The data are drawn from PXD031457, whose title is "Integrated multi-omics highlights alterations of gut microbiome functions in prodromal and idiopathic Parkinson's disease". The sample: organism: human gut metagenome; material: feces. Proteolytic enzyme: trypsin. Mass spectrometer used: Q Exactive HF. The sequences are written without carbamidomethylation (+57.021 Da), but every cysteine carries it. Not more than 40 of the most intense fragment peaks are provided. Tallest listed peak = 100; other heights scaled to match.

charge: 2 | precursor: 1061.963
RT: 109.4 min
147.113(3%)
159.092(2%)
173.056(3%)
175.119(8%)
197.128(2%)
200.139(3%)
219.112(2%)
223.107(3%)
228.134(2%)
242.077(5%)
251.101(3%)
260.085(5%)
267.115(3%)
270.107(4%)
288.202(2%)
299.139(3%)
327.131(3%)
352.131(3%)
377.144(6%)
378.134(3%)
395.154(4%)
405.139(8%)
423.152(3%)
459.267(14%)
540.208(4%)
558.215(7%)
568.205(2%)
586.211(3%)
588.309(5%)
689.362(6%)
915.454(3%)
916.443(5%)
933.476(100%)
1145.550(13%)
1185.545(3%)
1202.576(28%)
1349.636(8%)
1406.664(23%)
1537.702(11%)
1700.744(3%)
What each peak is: 175.119 is y1; 288.202 is y2; 459.267 is y4; 588.309 is y5; 689.362 is y6; 933.476 is y8; 1145.550 is y10; 1202.576 is y11; 1349.636 is y12; 1406.664 is y13; 173.056 is b2; 916.443 is y8-NH3; 1185.545 is y11-NH3; 200.139 is int. NL-CO; 228.134 is int. NL; 270.107 is int. GPD; 299.139 is int. YY-CO; 327.131 is int. YY; 352.131 is int. M[Oxidation]GF
ID: DGAYYM[Oxidation]GFGPDPFTEGNLR
Estimated confidence: 75%
Other contenders: NGSYYMGFGPDPFTEGNLR via the M+1 peak (25%)
Different peptides fit this precursor.